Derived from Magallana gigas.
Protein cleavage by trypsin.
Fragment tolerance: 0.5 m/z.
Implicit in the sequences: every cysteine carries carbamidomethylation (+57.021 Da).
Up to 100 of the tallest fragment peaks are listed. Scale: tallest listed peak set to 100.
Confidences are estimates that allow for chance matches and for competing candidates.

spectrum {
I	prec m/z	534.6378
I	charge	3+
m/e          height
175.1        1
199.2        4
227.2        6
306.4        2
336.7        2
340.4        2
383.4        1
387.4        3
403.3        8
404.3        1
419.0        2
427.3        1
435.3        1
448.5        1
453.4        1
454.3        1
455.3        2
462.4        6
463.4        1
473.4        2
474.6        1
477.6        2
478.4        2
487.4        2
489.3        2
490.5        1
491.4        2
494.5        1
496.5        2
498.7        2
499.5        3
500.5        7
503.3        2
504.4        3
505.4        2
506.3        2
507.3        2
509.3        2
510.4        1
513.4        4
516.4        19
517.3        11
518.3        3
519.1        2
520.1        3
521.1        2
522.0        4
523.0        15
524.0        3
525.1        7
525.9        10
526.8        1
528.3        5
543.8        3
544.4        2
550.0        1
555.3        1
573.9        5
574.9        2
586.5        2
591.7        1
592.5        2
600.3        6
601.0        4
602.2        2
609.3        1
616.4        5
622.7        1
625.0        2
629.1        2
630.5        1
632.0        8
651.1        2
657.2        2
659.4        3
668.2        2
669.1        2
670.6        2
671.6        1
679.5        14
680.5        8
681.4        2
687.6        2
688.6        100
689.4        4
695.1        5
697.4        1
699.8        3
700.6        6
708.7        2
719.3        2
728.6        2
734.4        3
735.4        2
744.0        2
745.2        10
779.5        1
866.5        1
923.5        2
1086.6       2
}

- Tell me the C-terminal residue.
  Arginine, i.e. R.

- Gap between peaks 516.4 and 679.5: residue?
  Peak-to-peak difference 163.1; matches tyrosine (Y), residue mass 163.1.

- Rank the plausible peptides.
  ILIRPENSYLIDR
Assignment confidence: near certain
Not ruled out: -

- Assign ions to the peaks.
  {"199.2": "a2", "227.2": "b2", "403.3": "y3", "404.3": "y3 iso1", "419.0": "b7(2+)", "462.4": "b8(2+)", "496.5": "b4", "516.4": "y4", "632.0": "y10(2+)", "679.5": "y5", "688.6": "y11(2+)", "745.2": "y12(2+)", "923.5": "b8"}

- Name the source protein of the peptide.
  Ig-like domain-containing protein (A0A8W8N426), residues 429 to 441 (not unique: other genes encoding it, 2).

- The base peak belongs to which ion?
  The peak at m/z 688.6 is y11(2+): the last 11 residues (IRPENSYLIDR), charge 2+.